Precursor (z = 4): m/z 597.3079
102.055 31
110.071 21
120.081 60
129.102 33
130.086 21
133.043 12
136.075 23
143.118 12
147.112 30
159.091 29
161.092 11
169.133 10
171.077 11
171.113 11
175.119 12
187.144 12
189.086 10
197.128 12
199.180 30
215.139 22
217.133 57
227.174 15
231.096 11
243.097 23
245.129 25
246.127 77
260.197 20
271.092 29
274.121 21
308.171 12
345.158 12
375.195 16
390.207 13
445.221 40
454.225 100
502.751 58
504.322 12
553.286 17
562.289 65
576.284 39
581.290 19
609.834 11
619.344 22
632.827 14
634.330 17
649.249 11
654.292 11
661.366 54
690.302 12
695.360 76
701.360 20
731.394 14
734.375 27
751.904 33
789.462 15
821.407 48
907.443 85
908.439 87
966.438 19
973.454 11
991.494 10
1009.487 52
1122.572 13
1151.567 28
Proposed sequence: C(+57.02)IAVHPTQPFILTSSDDMLIK - 0.99
Modifications: carbamidomethylation on C1
Formula: C106H172N26O32S2
Theoretical neutral mass: 2385.2072 Da
Precursor mass error: -2.0 ppm
Backbone bonds with an ion: 16 of 20
Measured neutral mass: 2385.202 Da
Residues whose order the peaks leave open: C1-I2, V4-H5, P6-Q8
Annotated peaks: {"110.071": "imm(H)", "120.081": "imm(F)", "129.102": "y1-H2O", "130.086": "y1-NH3", "133.043": "a1", "143.118": "int. AV-CO", "147.112": "y1", "161.092": "int. TS-CO", "171.077": "int. TS-H2O", "171.113": "int. AV", "187.144": "y3++", "189.086": "int. TS", "197.128": "int. LT-H2O", "199.180": "int. IL-CO", "215.139": "int. LT", "217.133": "int. PF-CO", "227.174": "int. IL", "245.129": "int. PF", "246.127": "a2", "260.197": "y2", "274.121": "b2", "308.171": "int. AVH", "345.158": "b3", "445.221": "b8-H2O++", "454.225": "b8++", "502.751": "b9++", "504.322": "y4", "576.284": "b10++", "581.290": "b5", "619.344": "y5", "632.827": "b11++", "734.375": "y6", "821.407": "y7", "907.443": "b8", "908.439": "y8", "1009.487": "y9", "1122.572": "y10", "1151.567": "b10"}

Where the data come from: The sample is from Homo sapiens. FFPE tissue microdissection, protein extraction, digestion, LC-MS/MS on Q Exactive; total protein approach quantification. Experimental condition: material: colorectal tissue, microdissected cells (FFPE); clinical group: adenoma. Digest: trypsin. The experiment used HCD for fragmentation.